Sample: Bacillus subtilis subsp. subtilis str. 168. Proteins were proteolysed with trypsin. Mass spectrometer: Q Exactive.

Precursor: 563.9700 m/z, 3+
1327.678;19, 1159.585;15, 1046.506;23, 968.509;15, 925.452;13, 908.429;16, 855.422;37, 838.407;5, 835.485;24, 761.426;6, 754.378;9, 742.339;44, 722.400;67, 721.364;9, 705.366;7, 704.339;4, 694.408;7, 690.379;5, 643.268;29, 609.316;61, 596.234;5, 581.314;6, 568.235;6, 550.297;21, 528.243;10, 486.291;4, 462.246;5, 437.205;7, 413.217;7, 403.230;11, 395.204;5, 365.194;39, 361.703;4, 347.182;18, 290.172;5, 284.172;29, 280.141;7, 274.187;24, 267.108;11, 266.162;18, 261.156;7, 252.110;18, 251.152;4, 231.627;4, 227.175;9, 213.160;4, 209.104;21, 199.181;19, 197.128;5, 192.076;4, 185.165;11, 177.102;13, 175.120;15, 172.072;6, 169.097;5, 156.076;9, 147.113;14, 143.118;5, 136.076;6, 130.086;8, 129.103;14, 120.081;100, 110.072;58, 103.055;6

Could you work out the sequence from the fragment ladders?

The precursor sits at m/z 563.9700 with charge 3+, so the neutral mass is 1688.888 Da.

Reading from the C-terminal end, the y series starts at water plus a proton (19.018):
y1 147.113: +128.095 = K
y2 284.172: +137.059 = H
y3 413.217: +129.045 = E
y4 528.243: +115.026 = D
y5 643.268: +115.025 = D
y6 742.339: +99.071 = V
y7 855.422: +113.083 = L/I
y8 968.509: +113.087 = L/I
What is left from the last y ion to MH+: 721.39 = residues left unassigned

We read the b series from the N-terminus, starting from a proton (1.007):
b2 252.110: +251.103 = a gap consistent with H + N
b3 365.194: +113.084 = L/I
b4 462.246: +97.052 = P
b5 609.316: +147.070 = F
b6 722.400: +113.084 = L/I
b7 835.485: +113.085 = L/I

Combined: {251.103}LPFLLLVDDEHK. These steps give only the mass of each gap. Mass does not tell L from I, so L stands for either.

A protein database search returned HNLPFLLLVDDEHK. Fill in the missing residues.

The gap of 251.103 is HN, calculated 251.102.
Its calculated mass is 1688.889 Da, and the precursor gives 1688.888.

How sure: confident
Ions assigned: {"110.07": "immonium H", "120.08": "immonium F", "129.10": "y1-18", "130.09": "y1-17", "147.11": "y1", "185.17": "int LV-28", "199.18": "int LL-28", "213.16": "int LV", "227.18": "int LL", "231.63": "b4^2", "252.11": "b2", "266.16": "y2-18", "267.11": "int EH", "284.17": "y2", "347.18": "b3-18", "361.70": "b6^2", "365.19": "b3", "395.20": "y3-18", "413.22": "y3", "462.25": "b4", "528.24": "y4", "609.32": "b5", "643.27": "y5", "694.41": "a6", "722.40": "b6", "742.34": "y6", "835.49": "b7", "855.42": "y7", "968.51": "y8"}